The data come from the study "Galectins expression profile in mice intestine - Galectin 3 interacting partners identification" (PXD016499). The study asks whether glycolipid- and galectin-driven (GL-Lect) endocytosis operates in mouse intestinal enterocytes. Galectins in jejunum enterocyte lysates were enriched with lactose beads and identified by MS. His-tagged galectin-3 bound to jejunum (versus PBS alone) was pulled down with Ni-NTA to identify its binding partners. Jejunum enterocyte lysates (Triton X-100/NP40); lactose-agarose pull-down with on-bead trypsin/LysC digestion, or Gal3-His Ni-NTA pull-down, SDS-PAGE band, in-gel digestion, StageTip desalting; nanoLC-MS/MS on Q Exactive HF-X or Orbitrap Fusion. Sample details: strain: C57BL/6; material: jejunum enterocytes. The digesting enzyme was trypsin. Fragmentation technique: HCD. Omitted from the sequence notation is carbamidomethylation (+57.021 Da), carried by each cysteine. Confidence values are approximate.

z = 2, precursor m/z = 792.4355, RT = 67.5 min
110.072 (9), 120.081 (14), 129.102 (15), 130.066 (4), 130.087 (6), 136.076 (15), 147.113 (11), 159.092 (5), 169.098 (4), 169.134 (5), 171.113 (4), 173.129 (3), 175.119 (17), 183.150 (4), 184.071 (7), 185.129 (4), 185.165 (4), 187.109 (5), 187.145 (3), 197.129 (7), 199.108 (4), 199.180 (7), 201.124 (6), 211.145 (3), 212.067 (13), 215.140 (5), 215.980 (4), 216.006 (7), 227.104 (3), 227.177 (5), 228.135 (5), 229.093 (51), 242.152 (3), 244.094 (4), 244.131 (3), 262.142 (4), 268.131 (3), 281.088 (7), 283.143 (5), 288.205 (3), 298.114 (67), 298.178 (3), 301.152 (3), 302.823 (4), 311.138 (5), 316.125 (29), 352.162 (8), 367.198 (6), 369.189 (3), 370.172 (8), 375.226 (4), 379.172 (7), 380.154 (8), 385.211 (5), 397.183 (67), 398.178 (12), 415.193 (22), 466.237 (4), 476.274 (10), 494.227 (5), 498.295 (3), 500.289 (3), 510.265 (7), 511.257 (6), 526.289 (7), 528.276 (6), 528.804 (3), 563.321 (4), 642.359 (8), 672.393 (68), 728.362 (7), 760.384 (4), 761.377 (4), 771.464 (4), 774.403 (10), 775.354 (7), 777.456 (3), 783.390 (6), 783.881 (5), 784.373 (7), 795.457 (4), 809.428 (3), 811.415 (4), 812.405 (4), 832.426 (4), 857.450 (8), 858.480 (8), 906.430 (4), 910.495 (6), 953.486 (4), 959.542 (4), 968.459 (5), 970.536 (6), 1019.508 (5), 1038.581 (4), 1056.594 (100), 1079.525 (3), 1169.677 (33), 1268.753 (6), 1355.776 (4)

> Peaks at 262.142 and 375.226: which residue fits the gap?
Here the gap is 113.084, a match for leucine or isoleucine (L/I) with its residue mass of 113.084.

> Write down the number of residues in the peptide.
The peptide is 15 residues long.

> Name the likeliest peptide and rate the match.
NNSVLPTSVPVTLDK (0.99)

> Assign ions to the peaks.
m/z 1056.594: y10
m/z 672.393: y6
m/z 397.183: b4-H2O
m/z 298.114: b3-H2O
m/z 229.093: b2
m/z 1169.677: y11
m/z 316.125: b3
m/z 415.193: b4
m/z 129.102: y1-H2O
m/z 212.067: b2-NH3
m/z 147.113: y1
m/z 476.274: y4
m/z 858.480: y8
m/z 526.289: internal PVTLD
m/z 197.129: internal VP
m/z 510.265: b5-H2O
m/z 528.276: b5
m/z 511.257: b5-NH3
m/z 130.087: y1-NH3
m/z 201.124: internal VT
m/z 1268.753: y12
m/z 215.140: internal TL
m/z 187.109: internal SV
m/z 283.143: internal NSV-H2O
m/z 169.134: internal VP-CO
m/z 385.211: internal PTSV
m/z 171.113: internal PT-CO
m/z 262.142: y2
m/z 1355.776: y13
m/z 375.226: y3
m/z 199.108: internal PT
m/z 959.542: y9
m/z 771.464: y7
m/z 169.098: internal SV-H2O
m/z 1038.581: y10-H2O
m/z 183.150: internal LP-CO
m/z 528.804: y10^2
m/z 301.152: internal NSV
m/z 187.145: internal TL-CO
m/z 211.145: internal LP
m/z 244.131: y2-H2O
m/z 173.129: internal VT-CO
m/z 298.178: internal PVT

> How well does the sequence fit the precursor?
Calculation gives m/z 792.4356, hence an error of -0.1 ppm.

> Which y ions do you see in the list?
y1, y2, y3, y4, y6, y7, y8, y9, y10, y11, y12 and y13.

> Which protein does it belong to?
E3 ubiquitin-protein ligase TRIM31 (Trim31, Q8R0K2), residues 325 to 339.

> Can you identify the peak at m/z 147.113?
The identity of the m/z 147.113 peak is y1: the last residue (K), charge 1+.